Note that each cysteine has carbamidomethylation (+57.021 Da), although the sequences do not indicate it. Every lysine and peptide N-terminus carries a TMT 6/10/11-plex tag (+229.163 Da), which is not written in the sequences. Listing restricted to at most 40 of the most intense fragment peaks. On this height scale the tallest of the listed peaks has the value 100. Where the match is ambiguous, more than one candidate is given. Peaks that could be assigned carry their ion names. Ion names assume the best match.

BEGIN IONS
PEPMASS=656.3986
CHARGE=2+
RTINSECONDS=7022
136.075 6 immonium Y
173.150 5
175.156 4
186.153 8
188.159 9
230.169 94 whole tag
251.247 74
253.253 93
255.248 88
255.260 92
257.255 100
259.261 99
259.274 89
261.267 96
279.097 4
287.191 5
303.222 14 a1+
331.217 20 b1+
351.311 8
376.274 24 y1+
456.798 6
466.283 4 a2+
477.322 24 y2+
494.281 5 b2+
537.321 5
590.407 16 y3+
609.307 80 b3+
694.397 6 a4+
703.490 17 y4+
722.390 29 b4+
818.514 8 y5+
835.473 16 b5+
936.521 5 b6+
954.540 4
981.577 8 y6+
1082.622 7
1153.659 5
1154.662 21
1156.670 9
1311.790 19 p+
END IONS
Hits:
1) TYDLLTK [very high, 99%]
Modifications: only the fixed ones; Molecular formula: C55[13C]8H104N10[15N]2O17; Calculated monoisotopic mass: 1310.7851 Da; Mass error: -1.9 ppm; Share of listed intensity explained: 32%; Observed mass: 1310.783 Da; Residues the ladder does not order: none

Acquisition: The material is from Mytilus galloprovincialis. Recorded for this sample: material: oocytes; multiplexed conditions: seawater control, DMSO 1.5 M, ethylene glycol 1.5 M, each cryoprotectant with flash freezing or monitored slow freezing; fraction: 5. Digestion protease: trypsin. Spectrometer: LTQ Orbitrap Elite.